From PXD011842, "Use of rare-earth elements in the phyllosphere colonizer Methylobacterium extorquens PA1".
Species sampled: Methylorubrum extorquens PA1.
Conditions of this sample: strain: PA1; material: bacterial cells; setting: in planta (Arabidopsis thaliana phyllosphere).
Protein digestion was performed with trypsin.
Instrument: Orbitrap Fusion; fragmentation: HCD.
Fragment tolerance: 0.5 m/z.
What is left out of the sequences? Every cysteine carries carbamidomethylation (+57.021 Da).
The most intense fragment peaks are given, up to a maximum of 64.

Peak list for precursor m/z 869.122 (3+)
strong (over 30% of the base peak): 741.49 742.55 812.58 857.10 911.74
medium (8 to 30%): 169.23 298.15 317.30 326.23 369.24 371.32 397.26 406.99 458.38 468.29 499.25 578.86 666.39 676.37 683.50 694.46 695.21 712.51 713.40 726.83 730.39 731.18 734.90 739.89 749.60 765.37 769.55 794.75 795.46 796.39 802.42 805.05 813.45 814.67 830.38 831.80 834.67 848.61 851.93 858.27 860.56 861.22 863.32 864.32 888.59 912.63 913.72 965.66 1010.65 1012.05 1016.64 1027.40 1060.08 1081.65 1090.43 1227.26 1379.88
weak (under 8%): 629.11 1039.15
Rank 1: TSQNDALTPVEAPAEAVVAPADLVAR
Reliability: 0.90
Monoisotopic mass: 2604.3395 Da; Matched intensity: 40%; Backbone bonds with an ion: 8 of 25; Protein match: Transcription termination factor Rho (rho, A0A2N9AUW6); Protein's organism: Methylorubrum extorquens; Precursor neutral mass: 2604.344 Da
Matched peaks: y7 = 741.49, y8 = 812.58, y9 = 911.74, y7 M+1 = 742.55, y7++ = 371.32, y9 M+1 = 912.63, precursor-H2O+++ = 863.32, y8-NH3 = 795.46, y11 = 1081.65, y4 = 458.38, b7 = 730.39, y8-NH3 M+1 = 796.39, y8++ = 406.99, b3 = 317.30, y10 = 1010.65